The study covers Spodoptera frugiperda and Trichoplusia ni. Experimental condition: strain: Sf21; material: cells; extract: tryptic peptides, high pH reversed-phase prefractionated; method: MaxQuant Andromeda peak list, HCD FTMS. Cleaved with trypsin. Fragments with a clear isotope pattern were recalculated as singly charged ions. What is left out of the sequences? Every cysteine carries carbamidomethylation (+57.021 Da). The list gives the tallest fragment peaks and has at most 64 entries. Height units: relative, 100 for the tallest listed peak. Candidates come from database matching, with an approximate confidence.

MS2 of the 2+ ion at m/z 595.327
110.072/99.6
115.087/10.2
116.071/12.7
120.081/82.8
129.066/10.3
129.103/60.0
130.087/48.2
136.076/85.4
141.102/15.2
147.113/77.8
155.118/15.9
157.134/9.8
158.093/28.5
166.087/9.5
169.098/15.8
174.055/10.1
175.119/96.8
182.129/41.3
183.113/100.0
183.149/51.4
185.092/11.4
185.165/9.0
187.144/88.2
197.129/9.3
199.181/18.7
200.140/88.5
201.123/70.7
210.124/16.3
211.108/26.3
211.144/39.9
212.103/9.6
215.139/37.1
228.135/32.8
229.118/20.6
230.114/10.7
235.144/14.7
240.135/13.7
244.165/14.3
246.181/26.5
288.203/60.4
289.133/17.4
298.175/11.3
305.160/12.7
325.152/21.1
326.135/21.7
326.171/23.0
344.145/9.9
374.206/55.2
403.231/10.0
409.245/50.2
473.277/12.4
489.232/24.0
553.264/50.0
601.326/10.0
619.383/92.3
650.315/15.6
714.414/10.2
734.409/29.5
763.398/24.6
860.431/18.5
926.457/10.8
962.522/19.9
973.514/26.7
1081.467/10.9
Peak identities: 129.103 is y1-H2O, 130.087 is y1-NH3, 136.076 is immonium Y, 147.113 is y1, 200.140 is a2, 210.124 is b2-H2O, 211.108 is b2-NH3, 228.135 is b2, 246.181 is y2, 325.152 is b3-H2O, 326.135 is b3-NH3, 326.171 is internal-IDP, 344.145 is internal-DID, 374.206 is internal-PIY, 409.245 is y3, 473.277 is internal-PIYV, 489.232 is internal-DPIY, 553.264 is b5-H2O, 619.383 is y5, 650.315 is b6-H2O, 734.409 is y6, 763.398 is b7-H2O, 926.457 is b8-H2O, 962.522 is y8
Call: QVDIDPIYVK
P(correct): 99%
Mods: none
Formula: C55H88N12O17
Measured neutral mass: 1188.639 Da
Specificity: one end was not made by the enzyme
Order taken from the database: Q1-V2, D3-I4, P6-I7